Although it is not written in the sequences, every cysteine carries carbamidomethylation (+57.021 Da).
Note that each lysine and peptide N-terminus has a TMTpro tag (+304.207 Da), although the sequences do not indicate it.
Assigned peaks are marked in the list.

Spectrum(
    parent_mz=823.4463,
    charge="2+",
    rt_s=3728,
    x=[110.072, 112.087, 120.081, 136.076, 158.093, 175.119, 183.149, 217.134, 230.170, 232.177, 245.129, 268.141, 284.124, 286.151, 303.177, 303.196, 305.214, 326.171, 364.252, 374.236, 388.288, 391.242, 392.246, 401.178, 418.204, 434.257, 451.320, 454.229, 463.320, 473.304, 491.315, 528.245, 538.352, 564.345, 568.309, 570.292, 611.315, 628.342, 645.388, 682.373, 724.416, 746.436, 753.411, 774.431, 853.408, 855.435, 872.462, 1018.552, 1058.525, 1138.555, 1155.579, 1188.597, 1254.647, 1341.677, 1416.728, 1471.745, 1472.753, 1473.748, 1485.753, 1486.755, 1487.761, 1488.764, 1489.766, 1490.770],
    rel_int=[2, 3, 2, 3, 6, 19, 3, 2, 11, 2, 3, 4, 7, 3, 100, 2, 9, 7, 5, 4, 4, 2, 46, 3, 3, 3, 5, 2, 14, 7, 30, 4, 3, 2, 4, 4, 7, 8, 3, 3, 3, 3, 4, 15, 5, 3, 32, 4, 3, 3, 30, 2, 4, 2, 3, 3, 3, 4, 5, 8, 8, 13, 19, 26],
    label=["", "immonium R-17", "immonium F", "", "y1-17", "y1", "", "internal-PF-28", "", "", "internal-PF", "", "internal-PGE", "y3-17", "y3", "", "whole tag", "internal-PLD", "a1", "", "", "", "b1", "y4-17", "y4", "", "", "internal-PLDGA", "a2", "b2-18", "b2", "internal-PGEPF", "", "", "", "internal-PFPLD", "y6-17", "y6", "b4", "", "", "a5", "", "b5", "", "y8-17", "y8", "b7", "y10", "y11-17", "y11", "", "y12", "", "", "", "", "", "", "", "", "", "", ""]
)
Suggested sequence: SVPGEPFPLDGAR 99%
PTMs: only the fixed ones | Intensity explained: 70% | Cleavages seen: 9 of 12 | Precursor neutral mass: 1644.878 Da | Order taken from the database: P6-F7, P8-L9, G11-A12

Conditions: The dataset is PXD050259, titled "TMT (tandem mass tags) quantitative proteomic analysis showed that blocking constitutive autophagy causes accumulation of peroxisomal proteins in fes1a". This one is from Arabidopsis thaliana. The sample: material: seedlings; medium: MS solid medium. Cleaved with trypsin. Precursors were fragmented using HCD; instrument: Q Exactive HF.